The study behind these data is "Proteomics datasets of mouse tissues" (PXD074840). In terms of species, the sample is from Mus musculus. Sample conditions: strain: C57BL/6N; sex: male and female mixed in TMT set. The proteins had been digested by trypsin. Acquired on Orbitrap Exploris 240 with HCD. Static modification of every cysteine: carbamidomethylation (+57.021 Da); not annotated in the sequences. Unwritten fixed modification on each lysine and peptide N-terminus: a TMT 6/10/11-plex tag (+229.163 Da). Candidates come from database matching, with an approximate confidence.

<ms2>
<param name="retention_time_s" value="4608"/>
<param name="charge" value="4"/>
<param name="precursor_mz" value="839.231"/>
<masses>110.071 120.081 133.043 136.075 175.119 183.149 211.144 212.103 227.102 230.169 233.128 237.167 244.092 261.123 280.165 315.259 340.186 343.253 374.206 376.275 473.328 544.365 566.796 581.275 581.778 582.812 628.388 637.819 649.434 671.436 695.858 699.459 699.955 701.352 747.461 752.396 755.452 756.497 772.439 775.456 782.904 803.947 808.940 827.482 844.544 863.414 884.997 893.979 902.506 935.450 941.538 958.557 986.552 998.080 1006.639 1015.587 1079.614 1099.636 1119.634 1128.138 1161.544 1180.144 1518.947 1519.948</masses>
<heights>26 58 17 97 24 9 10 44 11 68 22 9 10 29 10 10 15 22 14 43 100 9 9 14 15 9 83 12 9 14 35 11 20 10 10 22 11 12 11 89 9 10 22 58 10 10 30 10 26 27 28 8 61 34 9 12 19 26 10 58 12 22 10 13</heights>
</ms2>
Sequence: LGLDFPNLPYLIDGSHKITQSNAILR
Estimated confidence: secure
Not ruled out: none found
Modified residues: only the fixed ones
Formula: C148[13C]8H251N37[15N]2O42
Explained intensity: 63%
Observed mass: 3352.895 Da
Order not fixed by the main ion series: G2-D4, P6-N7, G14-S15, H16-K17, T19-L25
Identified fragments: imm H (110.071), imm F (120.081), imm Y (136.075), y1 (175.119), int(LP-CO) (183.149), int(LP) (211.144), int(PN) (212.103), cleaved tag (230.169), int(PY-CO) (233.128), int(PY) (261.123), a1 (315.259), b1 (343.253), int(LPY) (374.206), b4 (628.388), a5 (747.461), y11++ (755.452), b5 (775.456), y13++ (827.482), y14++ (884.997), y8 (902.506), y15++ (941.538), a7 (958.557), b7 (986.552), y16++ (998.080), y9 (1015.587), y17++ (1079.614), b8 (1099.636), y18-NH3++ (1119.634), y18++ (1128.138)